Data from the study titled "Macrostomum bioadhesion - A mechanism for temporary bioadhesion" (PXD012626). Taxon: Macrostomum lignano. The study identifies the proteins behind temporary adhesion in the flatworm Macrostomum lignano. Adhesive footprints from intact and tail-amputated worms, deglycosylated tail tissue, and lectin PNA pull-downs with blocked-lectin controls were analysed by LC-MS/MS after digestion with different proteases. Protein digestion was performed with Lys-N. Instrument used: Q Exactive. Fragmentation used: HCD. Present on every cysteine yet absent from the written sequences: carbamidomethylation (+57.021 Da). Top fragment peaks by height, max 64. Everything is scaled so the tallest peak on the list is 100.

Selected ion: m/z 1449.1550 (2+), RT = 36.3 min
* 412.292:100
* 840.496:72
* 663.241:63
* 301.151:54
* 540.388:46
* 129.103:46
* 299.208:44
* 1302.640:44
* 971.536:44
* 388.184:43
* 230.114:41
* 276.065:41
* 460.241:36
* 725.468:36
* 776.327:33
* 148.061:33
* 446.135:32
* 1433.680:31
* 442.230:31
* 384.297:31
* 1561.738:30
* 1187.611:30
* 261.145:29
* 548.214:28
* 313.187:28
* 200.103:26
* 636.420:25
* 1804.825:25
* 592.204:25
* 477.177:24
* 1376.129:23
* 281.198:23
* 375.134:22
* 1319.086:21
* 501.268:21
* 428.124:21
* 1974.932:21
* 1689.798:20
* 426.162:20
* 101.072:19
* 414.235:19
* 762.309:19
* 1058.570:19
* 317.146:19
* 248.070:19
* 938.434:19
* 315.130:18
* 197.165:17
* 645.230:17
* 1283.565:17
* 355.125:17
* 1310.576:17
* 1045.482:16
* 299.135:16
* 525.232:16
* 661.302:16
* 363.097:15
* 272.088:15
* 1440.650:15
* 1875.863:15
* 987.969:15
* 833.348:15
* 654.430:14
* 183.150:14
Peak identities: 101.072 imm(Q) | 148.061 y(1) | 200.103 internal QA | 230.114 internal TQ | 248.070 internal CS | 261.145 y(2) | 276.065 internal DC | 281.198 b(3)-H2O | 299.135 internal STQ-H2O | 299.208 b(3) | 301.151 internal TQA | 313.187 internal QAL | 315.130 internal QDA | 317.146 internal STQ | 363.097 internal DCS | 375.134 internal DMQ | 384.297 a(4) | 388.184 internal STQA | 412.292 b(4) | 414.235 internal TQAL | 442.230 y(4)-H2O | 460.241 y(4) | 477.177 internal CSTQ | 540.388 b(5) | 636.420 b(6)-H2O | 654.430 b(6) | 725.468 b(7) | 840.496 b(8) | 938.434 b(17) 2+ | 971.536 b(9) | 987.969 b(18) 2+ | 1045.482 b(19) 2+ | 1058.570 b(10) | 1187.611 b(11) | 1283.565 b(23) 2+ | 1302.640 b(12) | 1310.576 b(24)-NH3 2+ | 1319.086 b(24) 2+ | 1433.680 b(13) | 1440.650 p-NH3 2+ | 1561.738 b(14) | 1689.798 b(15) | 1804.825 b(16) | 1875.863 b(17) | 1974.932 b(18)
Leading candidate: KAVIKNADMSEDMQQDAVDCSTQALE
Estimated probability: 99%
Modifications: only the fixed ones
Chemical formula: C116H193N33O47S3
Intensity explained: 74%
Cleavages seen: 21 of 25
Measured neutral mass: 2896.295 Da
Order not shown by the fragments: K1-V3, C20-T22